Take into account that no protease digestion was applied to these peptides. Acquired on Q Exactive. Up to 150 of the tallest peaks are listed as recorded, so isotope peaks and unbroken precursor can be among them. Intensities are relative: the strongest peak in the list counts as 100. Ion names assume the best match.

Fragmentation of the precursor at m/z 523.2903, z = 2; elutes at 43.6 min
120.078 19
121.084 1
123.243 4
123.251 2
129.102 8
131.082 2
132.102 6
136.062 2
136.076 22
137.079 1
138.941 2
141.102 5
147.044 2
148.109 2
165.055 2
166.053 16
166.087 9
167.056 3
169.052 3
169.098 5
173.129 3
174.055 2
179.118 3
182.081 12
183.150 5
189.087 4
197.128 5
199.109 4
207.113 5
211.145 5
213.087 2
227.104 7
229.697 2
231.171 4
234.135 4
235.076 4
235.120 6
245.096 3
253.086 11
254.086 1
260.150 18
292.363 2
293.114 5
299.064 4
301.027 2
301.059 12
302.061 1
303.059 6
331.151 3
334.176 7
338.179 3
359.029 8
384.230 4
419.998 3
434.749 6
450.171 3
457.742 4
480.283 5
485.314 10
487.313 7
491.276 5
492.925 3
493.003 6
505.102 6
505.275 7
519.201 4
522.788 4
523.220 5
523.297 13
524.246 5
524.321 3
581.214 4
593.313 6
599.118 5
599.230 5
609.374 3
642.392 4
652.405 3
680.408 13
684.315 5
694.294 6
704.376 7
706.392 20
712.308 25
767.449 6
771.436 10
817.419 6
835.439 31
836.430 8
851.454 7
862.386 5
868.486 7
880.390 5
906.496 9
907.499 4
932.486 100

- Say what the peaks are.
  166.05 [y1 +M(ox)]; 253.09 [y2 +S]; 593.31 [y5 +RAI]; 706.39 [y6 +I]; 835.44 [y7 +E]; 932.49 [y8 +P]; 211.15 [b2 +LP]; 609.37 [b5 +EIR]; 680.41 [b6 +A]; 189.09 [y2-64]; 235.08 [y2-18]; 642.39 [y6-64]; 771.44 [y7-64]; 817.42 [y7-18]; 868.49 [y8-64]; 457.74 [y8-18^2]; 183.15 [a2]; 167.06 [y1 M+1]; 254.09 [y2 M+1]

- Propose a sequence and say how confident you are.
  LPEIRAISM(ox) (prob. 99%)

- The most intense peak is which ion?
  m/z 932.486 corresponds to y8, i.e. the last 8 residues (PEIRAISM), charge 1+.

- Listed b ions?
  b2, b5 and b6.

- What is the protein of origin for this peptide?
  Nuclear receptor subfamily 5 group A member 2 (NR5A2, O00482), residues 503 to 511.